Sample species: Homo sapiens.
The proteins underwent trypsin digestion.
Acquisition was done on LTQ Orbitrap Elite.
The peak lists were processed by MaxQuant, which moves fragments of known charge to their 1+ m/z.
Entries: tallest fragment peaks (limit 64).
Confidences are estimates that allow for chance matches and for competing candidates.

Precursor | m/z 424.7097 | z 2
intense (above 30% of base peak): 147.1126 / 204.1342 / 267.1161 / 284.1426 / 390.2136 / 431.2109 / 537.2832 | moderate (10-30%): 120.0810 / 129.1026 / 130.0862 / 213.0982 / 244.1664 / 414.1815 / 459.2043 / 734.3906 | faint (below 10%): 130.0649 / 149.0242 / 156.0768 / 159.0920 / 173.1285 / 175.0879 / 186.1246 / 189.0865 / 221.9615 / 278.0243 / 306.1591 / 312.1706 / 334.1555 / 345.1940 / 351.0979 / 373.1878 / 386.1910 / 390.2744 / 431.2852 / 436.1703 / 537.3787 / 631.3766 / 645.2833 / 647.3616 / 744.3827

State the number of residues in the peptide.
The peptide has 7 residues.

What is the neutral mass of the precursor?
Result 847.405 Da; calc: (m/z − 1.00728) × 2.

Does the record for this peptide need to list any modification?
Yes: carbamidomethylation on C2 and carbamidomethylation on C5.

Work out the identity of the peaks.
147.1126 y1 +K, 204.1342 y2 +G, 386.1910 b3 +KC[Carbamidomethyl]P, 645.2833 b5 +VC[Carbamidomethyl], 129.1026 y1-18, 130.0862 y1-17, 186.1246 y2-18

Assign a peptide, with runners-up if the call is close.
KC[Carbamidomethyl]PVC[Carbamidomethyl]GK (0.85)

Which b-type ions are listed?
b3 and b5.